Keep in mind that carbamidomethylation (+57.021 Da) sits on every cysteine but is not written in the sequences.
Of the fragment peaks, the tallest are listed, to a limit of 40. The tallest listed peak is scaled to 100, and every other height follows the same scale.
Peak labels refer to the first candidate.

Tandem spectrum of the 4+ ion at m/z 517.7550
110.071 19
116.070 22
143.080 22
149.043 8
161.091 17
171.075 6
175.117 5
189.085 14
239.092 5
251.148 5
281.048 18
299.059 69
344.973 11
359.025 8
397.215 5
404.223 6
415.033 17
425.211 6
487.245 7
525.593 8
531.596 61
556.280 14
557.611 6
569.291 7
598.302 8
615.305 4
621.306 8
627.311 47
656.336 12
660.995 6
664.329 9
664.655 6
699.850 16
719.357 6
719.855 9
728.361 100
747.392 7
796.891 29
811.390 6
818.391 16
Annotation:
110.071	immonium H
161.091	a2
171.075	b2-18
175.117	y1
189.085	b2
251.148	int. LH
404.223	y3
425.211	int. SSLH
531.596	y14^3
556.280	y9^2
569.291	y15^3
598.302	y16^3
627.311	y17^3
656.336	y11^2
660.995	y18^3
699.850	y12^2
719.357	y13-18^2
719.855	y13-17^2
728.361	y13^2
796.891	y14^2
818.391	y7
Match: STSSLHGSSLHRPSTEQTR (confidence 0.99)
Mods: none; Chemical formula: C83H138N30O32; Calculated monoisotopic mass: 2067.0093 Da; Precursor mass error: -8.9 ppm; Matched intensity: 62%; Cleavages seen: 12 of 18; Protein: Protein FAM131B (FAM131B, Q86XD5); Organism: Homo sapiens; Precursor neutral mass: 2066.991 Da; Residues the ladder does not order: S9-L10, H11-R12, P13-E16, Q17-T18

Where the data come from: The sample comes from Homo sapiens. Fragmentation: HCD.